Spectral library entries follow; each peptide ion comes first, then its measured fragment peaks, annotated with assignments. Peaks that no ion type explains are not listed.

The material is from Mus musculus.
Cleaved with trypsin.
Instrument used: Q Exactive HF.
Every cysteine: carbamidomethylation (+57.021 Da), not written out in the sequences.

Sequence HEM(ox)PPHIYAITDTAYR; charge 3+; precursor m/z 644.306
373.158  100 [b6++]
110.072  72 [imm. H]
1073.525  58 [y9+]
207.113  57 [int YA-CO]
910.461  37 [y8+]
726.341  32 [y6+]
510.267  31 [y4+]
429.700  30 [b7++]
839.425  26 [y7+]
745.309  26 [b6+]
546.750  25 [b9++]
235.106  15 [int YA]
175.119  14 [y1+]
1186.604  13 [y10+]
267.108  12 [b2+]
759.390  12 [y13++]
625.294  12 [y5+]
136.076  11 [imm. Y]
414.143  8 [b3+]
239.113  7 [a2+]
681.309  6 [b6-CH4SO+]
249.098  6 [b2-H2O+]
396.134  5 [b3-H2O+]
608.245  5 [b5+]
321.155  5 [y2-NH3+]
544.249  5 [b5-CH4SO+]
832.904  5 [y14++]
102.055  4 [imm. E]
622.973  4 [precursor-CH4SO+++]
348.192  4 [int IYA]
364.152  3 [b6-H2O++]
603.295  3 [b10++]
Confidence: 0.99

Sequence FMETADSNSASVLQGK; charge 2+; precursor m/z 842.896
251.121  100 [a2+]
279.115  78 [b2+]
445.275  58 [y4+]
120.081  29 [imm. F]
1277.630  26 [y13+]
332.192  24 [y3+]
631.377  23 [y6+]
1406.668  21 [y14+]
1176.576  21 [y12+]
702.412  18 [y7+]
204.134  18 [y2+]
1105.546  18 [y11+]
Confidence: 0.99

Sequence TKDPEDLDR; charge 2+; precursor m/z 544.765
744.351  100 [y6+]
859.378  48 [y7+]
230.149  32 [b2+]
345.177  29 [b3+]
175.119  26 [y1+]
102.055  12 [imm. E]
403.230  8 [y3+]
212.139  6 [b2-H2O+]
327.165  4 [b3-H2O+]
213.123  4 [b2-NH3+]
Confidence: 0.99

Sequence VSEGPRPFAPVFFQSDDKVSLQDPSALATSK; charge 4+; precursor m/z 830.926
120.081  100 [imm. F]
774.433  79 [y8+]
1137.604  53 [b11+]
941.481  53 [b9+]
519.771  41 [b10++]
1284.666  32 [b12+]
387.720  32 [y8++]
889.467  31 [y9+]
642.837  21 [b12++]
936.958  19 [y18-NH3++]
569.305  18 [b11++]
129.102  18 [y1-H2O+]
276.134  17 [int FQ]
197.128  17 [int PV]
1019.006  16 [y19++]
945.470  16 [y18++]
101.071  14 [imm. Q]
147.112  14 [y1+]
169.133  14 [int PV-CO]
1092.537  13 [y20++]
1217.626  13 [y12+]
1017.511  13 [y10+]
1096.043  12 [b20++]
335.192  8 [y3+]
1274.121  8 [b23++]
244.092  7 [int QD]
267.148  7 [int FF-CO]
406.228  7 [y4+]
102.055  7 [imm. E]
1109.612  6 [a11+]
1052.525  6 [b19++]
1000.495  6 [y10-NH3+]
519.313  6 [y5+]
677.380  6 [y7+]
295.143  6 [int FF]
187.107  6 [b2+]
1087.039  5 [b20-H2O++]
234.145  5 [y2+]
242.150  5 [int LQ]
837.928  5 [y16++]
1152.570  5 [b21++]
1431.736  5 [b13+]
446.190  4 [int SDDK]
159.112  4 [a2+]
201.123  4 [int SL]
Confidence: 0.99

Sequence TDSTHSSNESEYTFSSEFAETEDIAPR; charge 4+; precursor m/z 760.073
120.081  100 [imm. F]
571.319  64 [y5+]
136.076  62 [imm. Y]
272.171  60 [y2+]
801.409  58 [y7+]
343.208  58 [y3+]
102.055  42 [imm. E]
700.362  41 [y6+]
456.292  41 [y4+]
930.448  34 [y8+]
217.082  32 [b2+]
1001.487  29 [y9+]
1175.439  23 [b11+]
175.119  22 [y1+]
959.370  21 [b9+]
711.276  19 [b13-H2O++]
201.123  18 [int DI-CO]
199.071  10 [b2-H2O+]
1148.556  10 [y10+]
201.087  10 [int AE]
720.779  9 [b13++ isotope]
221.129  9 [int TF-CO]
720.279  9 [b13++]
912.443  9 [y8-H2O+]
249.123  9 [int TF]
229.118  9 [int DI]
1157.439  9 [b11-H2O+]
588.228  8 [b11++]
189.087  8 [a2+]
255.145  8 [y2-NH3+]
231.097  8 [int ET]
265.118  7 [int YT]
830.327  7 [b8+]
1028.388  7 [b10-H2O+]
579.714  7 [b11-NH3++]
785.314  7 [b14-H2O++ isotope]
1421.542  7 [b13-H2O+]
213.087  6 [int ET-H2O]
784.812  6 [b14-H2O++]
1045.424  6 [b19-H2O++]
173.092  6 [int AE-CO]
203.102  6 [int ET-CO]
304.113  5 [b3+]
286.103  5 [b3-H2O+]
Confidence: 0.99

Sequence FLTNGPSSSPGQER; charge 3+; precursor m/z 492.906
586.293  100 [y5+]
293.650  68 [y5++]
120.081  47 [imm. F]
233.164  39 [a2+]
489.241  33 [y4+]
175.119  21 [y1+]
673.322  12 [y6+]
533.270  11 [b5+]
760.354  11 [y7+]
261.160  10 [b2+]
847.381  10 [y8+]
362.203  10 [b3+]
432.220  5 [y3+]
285.134  4 [y5-NH3++]
101.071  4 [imm. Q]
515.258  3 [b5-H2O+]
944.441  3 [y9+]
412.182  3 [int PGQE]
304.161  3 [y2+]
344.193  3 [b3-H2O+]
273.119  3 [int TNG]
Confidence: 0.99